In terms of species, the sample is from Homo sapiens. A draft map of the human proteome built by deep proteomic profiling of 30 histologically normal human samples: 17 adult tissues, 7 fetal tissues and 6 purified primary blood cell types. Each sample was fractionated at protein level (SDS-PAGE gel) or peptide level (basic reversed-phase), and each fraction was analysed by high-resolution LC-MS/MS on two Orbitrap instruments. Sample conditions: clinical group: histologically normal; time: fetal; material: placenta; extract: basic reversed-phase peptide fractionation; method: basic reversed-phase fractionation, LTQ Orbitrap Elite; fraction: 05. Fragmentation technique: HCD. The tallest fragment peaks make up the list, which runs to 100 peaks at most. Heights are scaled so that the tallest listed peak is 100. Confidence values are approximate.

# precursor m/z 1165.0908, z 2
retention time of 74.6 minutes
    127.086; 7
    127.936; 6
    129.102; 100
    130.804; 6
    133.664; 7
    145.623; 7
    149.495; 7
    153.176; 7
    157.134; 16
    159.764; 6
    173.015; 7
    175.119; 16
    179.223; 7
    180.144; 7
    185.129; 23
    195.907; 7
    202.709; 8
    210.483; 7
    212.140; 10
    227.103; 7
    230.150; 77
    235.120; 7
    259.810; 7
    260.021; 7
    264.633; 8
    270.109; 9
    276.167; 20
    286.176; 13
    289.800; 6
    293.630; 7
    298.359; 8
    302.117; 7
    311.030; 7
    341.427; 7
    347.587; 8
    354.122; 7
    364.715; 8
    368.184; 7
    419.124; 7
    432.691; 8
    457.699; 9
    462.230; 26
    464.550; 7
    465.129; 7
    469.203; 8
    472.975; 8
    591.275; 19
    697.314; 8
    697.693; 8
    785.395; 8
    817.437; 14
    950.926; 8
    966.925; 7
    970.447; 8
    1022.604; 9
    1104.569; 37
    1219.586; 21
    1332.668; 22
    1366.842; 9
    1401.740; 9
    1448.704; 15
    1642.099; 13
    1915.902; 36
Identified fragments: {"y1": 175.119, "y2": 276.167, "y4": 462.230, "y5": 591.275, "y7": 817.437, "y9": 1104.569, "y10": 1219.586, "y11": 1332.668, "y16": 1915.902, "b2": 185.129, "b3": 286.176, "a2": 157.134, "PENQ internal": 469.203, "PENQDI internal": 697.314}
ID: ALTKPENQDIDWTLLEGETR 99%
PTMs: none
Elemental formula: C101H161N27O36
Calculated monoisotopic mass: 2328.1598 Da
Precursor error: +3.1 ppm
Organism: Homo sapiens
Order taken from the database: A1-L2, P5-D9, W12-T13, G17-E18